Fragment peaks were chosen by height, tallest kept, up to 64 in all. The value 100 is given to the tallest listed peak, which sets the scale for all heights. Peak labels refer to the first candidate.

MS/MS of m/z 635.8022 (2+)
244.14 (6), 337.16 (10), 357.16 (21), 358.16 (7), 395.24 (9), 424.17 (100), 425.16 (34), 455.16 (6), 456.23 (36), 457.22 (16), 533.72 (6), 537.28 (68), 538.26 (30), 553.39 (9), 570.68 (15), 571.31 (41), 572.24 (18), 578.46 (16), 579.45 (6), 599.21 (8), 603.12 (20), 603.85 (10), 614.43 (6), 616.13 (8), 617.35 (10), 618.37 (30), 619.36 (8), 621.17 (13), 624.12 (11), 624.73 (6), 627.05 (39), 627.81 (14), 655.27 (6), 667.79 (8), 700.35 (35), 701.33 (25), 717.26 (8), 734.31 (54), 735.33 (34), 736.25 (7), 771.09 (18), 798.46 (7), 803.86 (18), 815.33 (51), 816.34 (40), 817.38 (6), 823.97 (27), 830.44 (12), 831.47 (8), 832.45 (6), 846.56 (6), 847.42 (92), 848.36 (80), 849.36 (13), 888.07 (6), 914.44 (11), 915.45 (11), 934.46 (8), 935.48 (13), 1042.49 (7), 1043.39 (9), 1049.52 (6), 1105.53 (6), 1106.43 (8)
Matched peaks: y(4) at 337.16 | y(5) at 424.17 | y(6) at 537.28 | y(7) at 700.35 | y(8) at 815.33 | y(9) at 914.44 | b(2) at 244.14 | b(3) at 357.16 | b(4) at 456.23 | b(5) at 571.31 | b(6) at 734.31 | b(7) at 847.42 | b(8) at 934.46 | b(11) at 1105.53 | b(6)-NH3 at 717.26 | b(7)-NH3 at 830.44 | precursor-H2O^2 at 627.05 | b(3)+i at 358.16 | y(5)+i at 425.16 | y(6)+i at 538.26 | b(5)+i at 572.24 | b(6)+i at 735.33 | b(7)-NH3+i at 831.47
Candidate sequences:
* NEIVDYISGGGF (very high, 99%)
Calculated mass: 1269.5877 Da | Error: +1.7 ppm | Matched intensity: 57% | Backbone bonds with an ion: 8 of 11 | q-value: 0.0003 | Neutral mass: 1269.590 Da | Specificity: one end was not made by the enzyme | Residues the ladder does not order: N1-E2

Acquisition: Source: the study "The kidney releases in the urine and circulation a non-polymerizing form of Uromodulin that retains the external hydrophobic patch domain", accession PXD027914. The analysed material came from Homo sapiens. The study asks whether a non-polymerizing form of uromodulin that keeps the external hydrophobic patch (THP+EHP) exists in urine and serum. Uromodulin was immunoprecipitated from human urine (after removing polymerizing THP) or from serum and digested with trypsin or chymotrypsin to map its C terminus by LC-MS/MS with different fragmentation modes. Conditions of this sample: method: Orbitrap Fusion Lumos, chymotrypsin digest, CID. Enzyme used for proteolysis: chymotrypsin. Tandem mass spectra were obtained by CID. Expect fragment mass errors of up to 0.5 m/z.